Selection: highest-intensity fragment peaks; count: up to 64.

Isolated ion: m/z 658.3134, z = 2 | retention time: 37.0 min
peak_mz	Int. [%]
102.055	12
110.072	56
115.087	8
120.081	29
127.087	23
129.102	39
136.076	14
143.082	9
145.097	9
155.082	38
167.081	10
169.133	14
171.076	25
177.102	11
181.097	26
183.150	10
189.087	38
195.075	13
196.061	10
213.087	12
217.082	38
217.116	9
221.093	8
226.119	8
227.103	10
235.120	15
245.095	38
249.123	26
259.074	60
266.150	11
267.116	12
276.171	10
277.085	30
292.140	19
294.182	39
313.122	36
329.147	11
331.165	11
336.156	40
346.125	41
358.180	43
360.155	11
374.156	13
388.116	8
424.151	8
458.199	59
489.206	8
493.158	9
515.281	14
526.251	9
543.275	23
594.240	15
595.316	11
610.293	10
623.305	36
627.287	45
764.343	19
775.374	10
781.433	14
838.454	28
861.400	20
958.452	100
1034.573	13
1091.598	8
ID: M[Oxidation]PLPPHPGHPGY (0.98)
Modifications: oxidation on M1 | Calculated mass: 1314.6179 Da | Mass error: -4.3 ppm | Share of listed intensity explained: 36% | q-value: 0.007 | Observed mass: 1314.612 Da | Residues the ladder does not order: M1-P2, P7-H9, P10-Y12
Identified fragments: imm(H) at 110.072, imm(Y) at 136.076, b2-CH4SO at 181.097, y2-H2O at 221.093, b2 at 245.095, internal-HPG at 292.140, b3-CH4SO at 294.182, y3 at 336.156, b3 at 358.180, internal-PHPGH at 526.251, internal-PPHPGH at 623.305, y6 at 627.287, y7 at 764.343, y8 at 861.400, y9 at 958.452

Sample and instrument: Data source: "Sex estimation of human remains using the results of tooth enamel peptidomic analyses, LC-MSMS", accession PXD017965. Sample: Homo sapiens. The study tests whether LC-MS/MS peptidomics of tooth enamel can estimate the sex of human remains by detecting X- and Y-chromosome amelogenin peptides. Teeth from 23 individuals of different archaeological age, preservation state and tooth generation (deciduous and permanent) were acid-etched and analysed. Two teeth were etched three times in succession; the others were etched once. Sample details: material: tooth enamel (archaeological remains). No digest: the peptides were measured without adding a protease. The experiment used Q Exactive as its mass spectrometer.